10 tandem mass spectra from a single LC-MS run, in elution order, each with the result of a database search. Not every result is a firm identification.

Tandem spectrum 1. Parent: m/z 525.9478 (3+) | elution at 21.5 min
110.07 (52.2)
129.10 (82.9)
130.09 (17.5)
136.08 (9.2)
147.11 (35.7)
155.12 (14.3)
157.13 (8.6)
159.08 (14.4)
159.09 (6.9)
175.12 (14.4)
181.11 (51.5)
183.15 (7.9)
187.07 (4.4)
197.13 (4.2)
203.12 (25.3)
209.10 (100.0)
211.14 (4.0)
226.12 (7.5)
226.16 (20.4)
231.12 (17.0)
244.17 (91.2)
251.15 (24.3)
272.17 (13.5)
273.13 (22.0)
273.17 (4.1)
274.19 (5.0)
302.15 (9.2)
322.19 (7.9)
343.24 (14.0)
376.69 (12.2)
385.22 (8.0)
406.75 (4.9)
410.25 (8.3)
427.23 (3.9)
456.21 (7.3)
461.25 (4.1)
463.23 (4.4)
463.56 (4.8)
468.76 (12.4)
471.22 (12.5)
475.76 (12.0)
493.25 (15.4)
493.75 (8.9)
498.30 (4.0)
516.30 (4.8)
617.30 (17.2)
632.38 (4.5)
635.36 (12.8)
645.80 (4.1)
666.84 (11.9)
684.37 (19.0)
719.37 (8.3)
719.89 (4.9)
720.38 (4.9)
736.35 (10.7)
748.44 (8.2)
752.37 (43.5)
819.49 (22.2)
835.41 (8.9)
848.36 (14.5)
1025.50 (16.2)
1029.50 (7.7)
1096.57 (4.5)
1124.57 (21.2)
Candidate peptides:
#1 HAPLKGHVYDDVPK (99%)
Precursor mass error: +0.7 ppm
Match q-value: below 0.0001
Protein's organism: Nasonia vitripennis
Observed mass: 1574.822 Da
Fragment assignments: 110.07 = H immonium, 129.10 = y1-H2O, 130.09 = y1-NH3, 136.08 = Y immonium, 147.11 = y1, 181.11 = a2, 183.15 = PL-CO internal, 197.13 = VP internal, 209.10 = b2, 211.14 = PL internal, 226.16 = y2-H2O, 244.17 = y2, 343.24 = y3, 617.30 = b11++, 632.38 = PLKGHV internal, 666.84 = b12++, 684.37 = y12++, 719.89 = y13++, 720.38 = y13++ iso1, 736.35 = y6, 835.41 = y7, 1029.50 = y9

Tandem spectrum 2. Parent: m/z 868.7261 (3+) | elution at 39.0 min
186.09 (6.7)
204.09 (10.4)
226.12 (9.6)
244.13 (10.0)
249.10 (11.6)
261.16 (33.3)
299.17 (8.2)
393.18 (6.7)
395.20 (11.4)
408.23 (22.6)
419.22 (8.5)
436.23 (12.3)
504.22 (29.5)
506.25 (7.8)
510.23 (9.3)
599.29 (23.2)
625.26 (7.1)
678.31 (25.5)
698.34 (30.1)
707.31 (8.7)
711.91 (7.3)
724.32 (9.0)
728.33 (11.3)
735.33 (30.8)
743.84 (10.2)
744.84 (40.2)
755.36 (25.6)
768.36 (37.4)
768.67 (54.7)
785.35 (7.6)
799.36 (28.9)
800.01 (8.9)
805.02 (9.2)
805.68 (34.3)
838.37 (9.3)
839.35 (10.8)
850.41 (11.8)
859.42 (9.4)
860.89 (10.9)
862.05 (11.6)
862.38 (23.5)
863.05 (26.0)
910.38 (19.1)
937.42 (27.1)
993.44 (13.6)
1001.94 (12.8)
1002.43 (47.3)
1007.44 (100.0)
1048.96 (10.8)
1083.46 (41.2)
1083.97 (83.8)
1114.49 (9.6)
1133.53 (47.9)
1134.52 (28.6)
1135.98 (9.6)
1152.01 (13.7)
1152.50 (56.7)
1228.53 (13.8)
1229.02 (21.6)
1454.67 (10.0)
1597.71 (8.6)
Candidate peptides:
#1 GQEFHRPC[Carbamidomethyl]TLENQPADVDDGRY (99%)
Precursor mass error: +4.1 ppm
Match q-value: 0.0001
Observed mass: 2603.156 Da
Fragment assignments: 186.09 = b2, 395.20 = y3, 504.22 = y9++, 510.23 = y4, 625.26 = y5, 678.31 = b11++, 724.32 = y6, 735.33 = b12++, 755.36 = b6, 799.36 = b13++, 839.35 = y7, 863.05 = p-NH3+++, 910.38 = y8, 1007.44 = y9, 1597.71 = b13

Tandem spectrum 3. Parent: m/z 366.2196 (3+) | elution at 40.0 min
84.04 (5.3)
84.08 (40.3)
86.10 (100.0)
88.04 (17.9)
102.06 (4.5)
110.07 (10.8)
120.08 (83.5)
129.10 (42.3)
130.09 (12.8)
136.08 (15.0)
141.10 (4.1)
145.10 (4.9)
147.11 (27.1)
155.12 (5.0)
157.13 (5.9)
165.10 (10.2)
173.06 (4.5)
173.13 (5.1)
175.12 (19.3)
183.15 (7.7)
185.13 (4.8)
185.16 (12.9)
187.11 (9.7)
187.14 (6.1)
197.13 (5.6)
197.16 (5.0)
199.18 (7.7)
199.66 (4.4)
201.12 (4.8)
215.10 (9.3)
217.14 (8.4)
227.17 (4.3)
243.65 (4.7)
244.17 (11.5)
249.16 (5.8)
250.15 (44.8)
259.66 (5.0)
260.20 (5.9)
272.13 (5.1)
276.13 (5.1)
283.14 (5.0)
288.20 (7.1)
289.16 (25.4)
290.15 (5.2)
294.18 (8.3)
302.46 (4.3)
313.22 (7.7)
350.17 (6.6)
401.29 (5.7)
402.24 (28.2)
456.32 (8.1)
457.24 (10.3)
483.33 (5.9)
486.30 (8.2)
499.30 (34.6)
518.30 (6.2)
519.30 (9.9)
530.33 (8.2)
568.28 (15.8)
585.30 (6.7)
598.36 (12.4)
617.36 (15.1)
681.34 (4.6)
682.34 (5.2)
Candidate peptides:
#1 KIAIGDPLNR (99%)
Precursor mass error: -2.8 ppm
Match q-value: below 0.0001
Protein's organism: Nasonia vitripennis
Observed mass: 1095.637 Da
Fragment assignments: 84.08 = K-NH3 immonium, 86.10 = L/I immonium, 88.04 = D immonium, 175.12 = y1, 250.15 = y4++, 272.13 = y2-NH3, 289.16 = y2, 313.22 = b3, 402.24 = y3, 483.33 = b5, 499.30 = y4, 598.36 = b6

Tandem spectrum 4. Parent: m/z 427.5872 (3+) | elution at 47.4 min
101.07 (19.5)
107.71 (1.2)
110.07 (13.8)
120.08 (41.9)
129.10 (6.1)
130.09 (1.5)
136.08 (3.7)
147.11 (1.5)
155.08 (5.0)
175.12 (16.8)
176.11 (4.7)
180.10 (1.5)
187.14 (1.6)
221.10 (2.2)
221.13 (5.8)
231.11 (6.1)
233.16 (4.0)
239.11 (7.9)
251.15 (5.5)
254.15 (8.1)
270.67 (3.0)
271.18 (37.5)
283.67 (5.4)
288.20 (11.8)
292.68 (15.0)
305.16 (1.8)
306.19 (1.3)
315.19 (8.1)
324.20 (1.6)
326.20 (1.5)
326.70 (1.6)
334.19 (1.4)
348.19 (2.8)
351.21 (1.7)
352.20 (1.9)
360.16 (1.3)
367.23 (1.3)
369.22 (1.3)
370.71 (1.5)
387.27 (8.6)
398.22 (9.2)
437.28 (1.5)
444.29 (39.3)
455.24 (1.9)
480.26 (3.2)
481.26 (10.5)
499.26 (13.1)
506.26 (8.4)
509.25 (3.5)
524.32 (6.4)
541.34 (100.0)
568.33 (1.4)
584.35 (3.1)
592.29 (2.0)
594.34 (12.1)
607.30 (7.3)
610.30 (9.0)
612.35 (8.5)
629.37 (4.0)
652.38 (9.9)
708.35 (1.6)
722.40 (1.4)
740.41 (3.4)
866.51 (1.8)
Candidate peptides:
#1 FLHTLQPGVIR (99%)
Precursor mass error: -0.2 ppm
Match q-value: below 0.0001
Protein's organism: Nasonia vitripennis
Observed mass: 1279.740 Da
Fragment assignments: 101.07 = Q immonium, 110.07 = H immonium, 120.08 = F immonium, 155.08 = PG internal, 175.12 = y1, 221.10 = HT-H2O internal, 233.16 = a2, 239.11 = HT internal, 251.15 = LH internal, 254.15 = PGV internal, 271.18 = y5++, 288.20 = y2, 334.19 = LHT-H2O internal, 352.20 = LHT internal, 367.23 = PGVI internal, 370.71 = b6++, 387.27 = y3, 398.22 = b3, 444.29 = y4, 480.26 = HTLQ internal, 481.26 = b4-H2O, 499.26 = b4, 524.32 = y5-NH3, 541.34 = y5, 584.35 = a5, 594.34 = b5-H2O, 612.35 = b5, 652.38 = y6-NH3, 722.40 = b6-H2O, 740.41 = b6, 866.51 = y8-NH3

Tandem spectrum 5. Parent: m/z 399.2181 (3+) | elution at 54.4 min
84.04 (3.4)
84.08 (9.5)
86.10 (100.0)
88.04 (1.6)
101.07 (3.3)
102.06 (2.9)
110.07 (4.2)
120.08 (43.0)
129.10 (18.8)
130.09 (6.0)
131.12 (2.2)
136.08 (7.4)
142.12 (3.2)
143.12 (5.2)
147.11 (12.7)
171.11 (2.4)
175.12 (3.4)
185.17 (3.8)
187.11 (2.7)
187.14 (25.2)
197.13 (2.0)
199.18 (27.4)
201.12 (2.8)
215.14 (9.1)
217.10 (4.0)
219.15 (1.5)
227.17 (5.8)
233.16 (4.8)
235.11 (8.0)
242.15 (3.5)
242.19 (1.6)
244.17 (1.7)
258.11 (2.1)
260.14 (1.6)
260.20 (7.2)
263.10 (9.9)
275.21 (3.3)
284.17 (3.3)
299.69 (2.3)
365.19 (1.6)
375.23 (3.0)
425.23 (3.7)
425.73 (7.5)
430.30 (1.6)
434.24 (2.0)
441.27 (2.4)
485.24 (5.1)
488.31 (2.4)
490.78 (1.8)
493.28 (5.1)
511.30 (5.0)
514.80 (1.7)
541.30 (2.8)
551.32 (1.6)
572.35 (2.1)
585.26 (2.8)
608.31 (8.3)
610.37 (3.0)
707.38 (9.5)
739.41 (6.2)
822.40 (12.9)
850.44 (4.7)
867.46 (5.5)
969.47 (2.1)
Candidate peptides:
#1 LIFDVDSMKK (99%)
Precursor mass error: +0.5 ppm
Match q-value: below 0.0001
Protein's organism: Nasonia vitripennis
Observed mass: 1194.632 Da
Fragment assignments: 84.08 = K-NH3 immonium, 86.10 = L/I immonium, 88.04 = D immonium, 120.08 = F immonium, 129.10 = y1-H2O, 130.09 = y1-NH3, 147.11 = y1, 199.18 = a2, 227.17 = b2, 235.11 = FD-CO internal, 260.14 = MK internal, 263.10 = FD internal, 275.21 = y2, 485.24 = y8++, 493.28 = y4, 608.31 = y5, 707.38 = y6, 822.40 = y7, 969.47 = y8

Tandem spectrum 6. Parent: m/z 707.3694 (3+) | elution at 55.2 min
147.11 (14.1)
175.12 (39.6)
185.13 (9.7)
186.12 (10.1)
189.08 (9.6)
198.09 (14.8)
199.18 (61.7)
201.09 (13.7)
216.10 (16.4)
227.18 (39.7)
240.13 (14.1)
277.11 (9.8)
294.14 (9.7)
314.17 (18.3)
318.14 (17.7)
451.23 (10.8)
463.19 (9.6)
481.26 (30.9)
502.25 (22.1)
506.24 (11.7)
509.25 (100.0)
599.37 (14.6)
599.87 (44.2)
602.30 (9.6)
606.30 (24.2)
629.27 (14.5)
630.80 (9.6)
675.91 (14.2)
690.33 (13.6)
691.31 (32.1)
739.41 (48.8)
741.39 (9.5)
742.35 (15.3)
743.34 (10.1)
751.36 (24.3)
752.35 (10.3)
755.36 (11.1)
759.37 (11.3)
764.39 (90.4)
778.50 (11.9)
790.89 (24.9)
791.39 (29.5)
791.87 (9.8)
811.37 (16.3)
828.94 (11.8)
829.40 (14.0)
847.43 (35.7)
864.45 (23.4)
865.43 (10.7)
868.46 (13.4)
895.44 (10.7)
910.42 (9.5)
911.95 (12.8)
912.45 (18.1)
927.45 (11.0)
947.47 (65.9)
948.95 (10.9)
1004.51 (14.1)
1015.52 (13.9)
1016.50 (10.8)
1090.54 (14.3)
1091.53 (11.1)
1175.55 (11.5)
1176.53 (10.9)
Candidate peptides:
#1 LLAELAEYC[Carbamidomethyl]GKIEKPEEK (90%)
Precursor mass error: -0.3 ppm
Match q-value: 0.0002
Protein's organism: Nasonia vitripennis
Observed mass: 2119.086 Da
Fragment assignments: 147.11 = y1, 199.18 = a2, 227.18 = b2, 314.17 = LAE internal, 502.25 = y4, 790.89 = y13++, 791.39 = y13++ iso1, 847.43 = y14++, 911.95 = y15++, 912.45 = y15++ iso1, 947.47 = y16++
Probable co-eluting peptide: GSALSALEGKNPEIGSEAIM[Oxidation]K [z=3] - 216.10 = b3, 751.36 = y7, 864.45 = y8, 1090.54 = y10

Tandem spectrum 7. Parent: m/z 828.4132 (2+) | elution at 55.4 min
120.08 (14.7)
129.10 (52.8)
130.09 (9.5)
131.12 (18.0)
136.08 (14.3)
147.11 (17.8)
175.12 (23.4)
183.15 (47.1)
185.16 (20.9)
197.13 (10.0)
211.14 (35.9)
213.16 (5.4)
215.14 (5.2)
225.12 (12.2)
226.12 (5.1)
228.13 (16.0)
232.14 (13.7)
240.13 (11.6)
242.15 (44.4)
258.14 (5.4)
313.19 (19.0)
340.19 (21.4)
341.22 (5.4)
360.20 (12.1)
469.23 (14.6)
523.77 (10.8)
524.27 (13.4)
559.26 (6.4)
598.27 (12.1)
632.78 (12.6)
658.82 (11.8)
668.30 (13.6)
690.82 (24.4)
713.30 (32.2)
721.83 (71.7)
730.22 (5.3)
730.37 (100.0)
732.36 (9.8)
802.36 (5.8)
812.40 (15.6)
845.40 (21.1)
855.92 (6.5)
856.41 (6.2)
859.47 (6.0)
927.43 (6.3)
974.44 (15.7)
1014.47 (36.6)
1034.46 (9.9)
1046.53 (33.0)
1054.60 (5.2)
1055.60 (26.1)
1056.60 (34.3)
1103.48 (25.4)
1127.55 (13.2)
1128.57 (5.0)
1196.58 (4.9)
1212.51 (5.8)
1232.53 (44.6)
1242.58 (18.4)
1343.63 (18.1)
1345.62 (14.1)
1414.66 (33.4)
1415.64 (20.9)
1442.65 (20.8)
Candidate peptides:
#1 LQATDISDSYTNSLK (99%)
Precursor mass error: +4.1 ppm
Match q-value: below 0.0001
Protein's organism: Nasonia vitripennis
Observed mass: 1654.812 Da
Fragment assignments: 129.10 = y1-H2O, 130.09 = y1-NH3, 136.08 = Y immonium, 147.11 = y1, 225.12 = b2-NH3, 242.15 = b2, 313.19 = b3, 812.40 = y7, 927.43 = y8, 1014.47 = y9, 1127.55 = y10, 1242.58 = y11, 1343.63 = y12, 1414.66 = y13
Probable co-eluting peptide: IVPLEEEDPC[Carbamidomethyl]IQGR [z=2] - 175.12 = y1, 213.16 = b2, 232.14 = y2, 360.20 = y3, 730.37 = y6, 845.40 = y7, 974.44 = y8, 1103.48 = y9, 1232.53 = y10, 1442.65 = y12

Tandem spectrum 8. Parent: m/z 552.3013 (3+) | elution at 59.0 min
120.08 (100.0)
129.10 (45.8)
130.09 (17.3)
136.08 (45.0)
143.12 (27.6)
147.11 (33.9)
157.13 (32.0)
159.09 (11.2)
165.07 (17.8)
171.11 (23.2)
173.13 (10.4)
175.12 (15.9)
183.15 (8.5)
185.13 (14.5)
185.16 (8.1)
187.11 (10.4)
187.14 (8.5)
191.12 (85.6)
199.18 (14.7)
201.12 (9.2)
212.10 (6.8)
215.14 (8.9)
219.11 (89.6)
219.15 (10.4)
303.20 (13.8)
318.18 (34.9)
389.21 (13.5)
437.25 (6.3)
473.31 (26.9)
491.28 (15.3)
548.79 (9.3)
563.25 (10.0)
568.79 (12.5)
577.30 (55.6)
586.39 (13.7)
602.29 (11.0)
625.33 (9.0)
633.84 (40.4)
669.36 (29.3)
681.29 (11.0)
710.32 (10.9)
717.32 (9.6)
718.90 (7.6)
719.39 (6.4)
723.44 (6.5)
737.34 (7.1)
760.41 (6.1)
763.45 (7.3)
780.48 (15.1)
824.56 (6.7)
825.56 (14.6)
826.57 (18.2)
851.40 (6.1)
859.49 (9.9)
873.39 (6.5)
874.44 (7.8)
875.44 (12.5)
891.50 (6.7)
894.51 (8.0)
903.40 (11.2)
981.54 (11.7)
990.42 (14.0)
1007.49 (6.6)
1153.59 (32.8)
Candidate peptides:
#1 AFVAIGDSNGHIGLGVK (99%)
Precursor mass error: -1.1 ppm
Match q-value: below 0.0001
Protein's organism: Nasonia vitripennis
Observed mass: 1653.882 Da
Fragment assignments: 120.08 = F immonium, 129.10 = y1-H2O, 130.09 = y1-NH3, 143.12 = VA-CO internal, 147.11 = y1, 157.13 = AI-CO internal, 171.11 = VA internal, 185.13 = AI internal, 191.12 = a2, 219.11 = b2, 303.20 = y3, 318.18 = b3, 389.21 = b4, 473.31 = y5, 491.28 = y10++, 548.79 = y11++, 568.79 = y12-NH3++, 577.30 = y12++, 586.39 = y6, 625.33 = y13-NH3++, 633.84 = y13++, 669.36 = y14++, 723.44 = y7, 763.45 = y8-NH3, 780.48 = y8, 894.51 = y9, 981.54 = y10, 1153.59 = y12

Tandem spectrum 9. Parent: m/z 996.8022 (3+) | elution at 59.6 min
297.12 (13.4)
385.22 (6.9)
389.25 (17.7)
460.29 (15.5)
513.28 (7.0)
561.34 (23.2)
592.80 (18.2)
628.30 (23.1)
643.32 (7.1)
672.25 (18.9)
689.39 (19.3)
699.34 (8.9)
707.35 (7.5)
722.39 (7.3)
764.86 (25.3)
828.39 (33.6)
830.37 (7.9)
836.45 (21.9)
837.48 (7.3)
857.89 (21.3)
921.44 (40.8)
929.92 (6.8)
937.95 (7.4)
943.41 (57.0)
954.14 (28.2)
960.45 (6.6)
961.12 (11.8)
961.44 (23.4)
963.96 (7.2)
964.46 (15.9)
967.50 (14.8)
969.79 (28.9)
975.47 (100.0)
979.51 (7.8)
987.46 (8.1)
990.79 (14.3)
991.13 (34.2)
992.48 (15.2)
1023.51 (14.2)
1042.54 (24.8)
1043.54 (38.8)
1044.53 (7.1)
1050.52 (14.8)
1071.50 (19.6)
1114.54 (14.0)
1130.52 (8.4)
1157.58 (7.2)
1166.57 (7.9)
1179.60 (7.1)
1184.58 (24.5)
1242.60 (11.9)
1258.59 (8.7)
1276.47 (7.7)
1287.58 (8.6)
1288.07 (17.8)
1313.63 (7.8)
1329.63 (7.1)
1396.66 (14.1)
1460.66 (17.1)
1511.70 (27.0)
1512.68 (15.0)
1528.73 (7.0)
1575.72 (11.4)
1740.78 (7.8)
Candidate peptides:
#1 RVEQDAEDKITQDMAQM[Oxidation]M[Oxidation]FQTATLR (60%)
#2 RVEQDAEDKITQDM[Oxidation]AQM[Oxidation]MFQTATLR (35%)
Protein's organism: Nasonia vitripennis
Observed mass: 2987.385 Da
Fragment assignments (best match): 385.22 = b3, 389.25 = y3, 460.29 = y4, 513.28 = b4, 561.34 = y5, 592.80 = b10++, 628.30 = b5, 643.32 = b11++, 689.39 = y6, 699.34 = b6, 707.35 = b12++, 764.86 = b13++, 828.39 = b7, 830.37 = b14++, 836.45 = y7, 929.92 = b16++, 943.41 = b8, 975.47 = p-CH4SO+++, 990.79 = p-H2O+++, 991.13 = p-NH3+++, 1071.50 = b9, 1130.52 = y9, 1166.57 = b10-H2O, 1184.58 = b10, 1258.59 = y10, 1329.63 = y11, 1396.66 = b12-NH3, 1460.66 = y12, 1511.70 = b13-NH3, 1528.73 = b13, 1575.72 = y13

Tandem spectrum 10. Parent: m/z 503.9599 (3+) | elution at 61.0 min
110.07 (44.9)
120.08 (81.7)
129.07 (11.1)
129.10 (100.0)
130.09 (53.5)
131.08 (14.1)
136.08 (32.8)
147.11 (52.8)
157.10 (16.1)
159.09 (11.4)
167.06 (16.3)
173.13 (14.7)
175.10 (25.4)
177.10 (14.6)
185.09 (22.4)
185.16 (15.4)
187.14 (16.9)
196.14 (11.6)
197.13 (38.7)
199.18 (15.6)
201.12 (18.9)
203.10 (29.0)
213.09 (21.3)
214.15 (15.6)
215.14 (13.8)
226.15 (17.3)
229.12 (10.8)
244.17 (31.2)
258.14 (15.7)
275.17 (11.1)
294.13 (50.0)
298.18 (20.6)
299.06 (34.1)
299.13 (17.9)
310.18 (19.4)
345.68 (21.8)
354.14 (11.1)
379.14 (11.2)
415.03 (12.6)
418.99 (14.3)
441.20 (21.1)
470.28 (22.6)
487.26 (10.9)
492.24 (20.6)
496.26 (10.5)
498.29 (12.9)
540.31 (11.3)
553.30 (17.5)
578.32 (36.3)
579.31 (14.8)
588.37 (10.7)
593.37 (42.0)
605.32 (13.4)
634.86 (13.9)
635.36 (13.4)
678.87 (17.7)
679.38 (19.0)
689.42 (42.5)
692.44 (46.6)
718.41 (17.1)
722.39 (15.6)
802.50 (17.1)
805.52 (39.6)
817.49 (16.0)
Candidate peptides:
#1 QLLSEHITSILQK (99%)
Precursor mass error: +1.1 ppm
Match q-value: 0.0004
Protein's organism: Nasonia vitripennis
Observed mass: 1508.858 Da
Fragment assignments: 110.07 = H immonium, 129.10 = y1-H2O, 130.09 = y1-NH3, 147.11 = y1, 214.15 = a2, 258.14 = y2-NH3, 275.17 = y2, 345.68 = b6-H2O++, 354.14 = SEH internal, 470.28 = y8++, 496.26 = b9-H2O++, 553.30 = b5-H2O, 578.32 = y10++, 588.37 = y5, 634.86 = y11++, 689.42 = y6, 802.50 = y7

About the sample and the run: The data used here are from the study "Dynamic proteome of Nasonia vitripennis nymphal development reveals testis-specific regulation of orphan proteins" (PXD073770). The sample was taken from Nasonia vitripennis. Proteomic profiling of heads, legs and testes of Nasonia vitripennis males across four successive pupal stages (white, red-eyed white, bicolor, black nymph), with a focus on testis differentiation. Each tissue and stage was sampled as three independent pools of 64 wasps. Digestion enzyme: trypsin. The experiment used Q Exactive HF as its mass spectrometer.